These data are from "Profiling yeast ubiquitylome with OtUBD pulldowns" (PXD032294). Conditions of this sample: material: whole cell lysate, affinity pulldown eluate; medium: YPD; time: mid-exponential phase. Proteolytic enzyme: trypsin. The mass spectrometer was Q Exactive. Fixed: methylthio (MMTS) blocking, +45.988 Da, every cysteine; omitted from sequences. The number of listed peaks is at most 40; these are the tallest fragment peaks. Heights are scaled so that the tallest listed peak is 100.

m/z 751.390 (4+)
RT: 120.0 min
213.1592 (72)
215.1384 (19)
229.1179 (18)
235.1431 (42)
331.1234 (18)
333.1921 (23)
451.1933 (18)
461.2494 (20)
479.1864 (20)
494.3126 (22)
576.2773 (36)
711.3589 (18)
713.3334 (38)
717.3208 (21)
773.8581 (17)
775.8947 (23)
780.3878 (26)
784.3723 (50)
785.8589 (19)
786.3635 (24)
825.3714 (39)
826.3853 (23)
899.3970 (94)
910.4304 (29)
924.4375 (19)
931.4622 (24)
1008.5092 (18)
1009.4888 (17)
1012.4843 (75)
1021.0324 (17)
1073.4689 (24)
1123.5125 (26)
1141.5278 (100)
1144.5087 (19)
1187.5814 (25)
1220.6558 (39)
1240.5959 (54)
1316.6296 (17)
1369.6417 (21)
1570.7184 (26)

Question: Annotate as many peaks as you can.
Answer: y9 at 1141.5278; y7 at 899.3970; y8 at 1012.4843; b2 at 213.1592; y10 at 1240.5959; y6 at 784.3723; b11 at 1220.6558; y5 at 713.3334; y4 at 576.2773; y9-H2O at 1123.5125; y13 at 1570.7184; y13 2+ isotope at 786.3635; y2 at 333.1921; y14-H2O 2+ at 826.3853; y11 at 1369.6417; y3 at 461.2494; y13 2+ at 785.8589; internal ID at 229.1179; internal SNE at 331.1234

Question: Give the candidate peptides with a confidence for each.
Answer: LVGQESIHKIDIVSNEVEIDAHDQWK
Match confidence: almost certain

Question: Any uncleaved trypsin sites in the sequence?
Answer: 1 left uncut: after K9.